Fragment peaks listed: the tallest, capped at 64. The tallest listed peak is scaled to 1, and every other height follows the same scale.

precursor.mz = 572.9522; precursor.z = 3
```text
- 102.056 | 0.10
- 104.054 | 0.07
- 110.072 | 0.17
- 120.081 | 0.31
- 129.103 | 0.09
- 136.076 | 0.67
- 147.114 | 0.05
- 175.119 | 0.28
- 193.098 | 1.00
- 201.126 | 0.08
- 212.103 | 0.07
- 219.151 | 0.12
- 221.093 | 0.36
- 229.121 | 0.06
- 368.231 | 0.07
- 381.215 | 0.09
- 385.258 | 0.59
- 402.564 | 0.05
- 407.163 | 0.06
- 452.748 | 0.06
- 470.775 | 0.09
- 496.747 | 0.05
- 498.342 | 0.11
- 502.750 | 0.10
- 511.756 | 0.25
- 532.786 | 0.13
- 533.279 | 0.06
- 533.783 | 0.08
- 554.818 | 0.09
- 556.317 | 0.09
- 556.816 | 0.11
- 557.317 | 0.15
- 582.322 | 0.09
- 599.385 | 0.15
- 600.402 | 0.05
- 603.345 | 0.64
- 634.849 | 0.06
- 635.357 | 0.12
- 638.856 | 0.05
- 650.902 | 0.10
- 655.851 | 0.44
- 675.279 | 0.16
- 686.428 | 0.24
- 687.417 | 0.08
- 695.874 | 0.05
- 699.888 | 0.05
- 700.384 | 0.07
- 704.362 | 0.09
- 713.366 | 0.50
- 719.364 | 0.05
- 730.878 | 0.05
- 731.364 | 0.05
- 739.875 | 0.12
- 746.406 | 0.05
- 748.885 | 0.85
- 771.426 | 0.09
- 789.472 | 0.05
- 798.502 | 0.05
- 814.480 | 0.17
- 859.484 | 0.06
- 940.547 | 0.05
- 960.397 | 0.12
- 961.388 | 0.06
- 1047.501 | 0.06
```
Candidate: no reliable match

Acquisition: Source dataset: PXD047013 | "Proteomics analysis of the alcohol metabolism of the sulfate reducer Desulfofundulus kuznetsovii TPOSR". Sample source (organism): Desulfofundulus sp. TPOSR. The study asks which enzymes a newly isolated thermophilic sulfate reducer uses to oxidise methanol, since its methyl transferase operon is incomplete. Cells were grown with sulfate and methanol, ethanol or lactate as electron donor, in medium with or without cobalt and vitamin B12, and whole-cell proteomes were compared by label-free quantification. The sample: strain: TPOSR (DSM 110707); genome: GCF_011393055.1; material: cells; treatment: lactate (20 mM) as electron donor; time: mid-exponential phase. The sample was digested using trypsin. Fragment spectra were generated by HCD and measured on Orbitrap Exploris 480.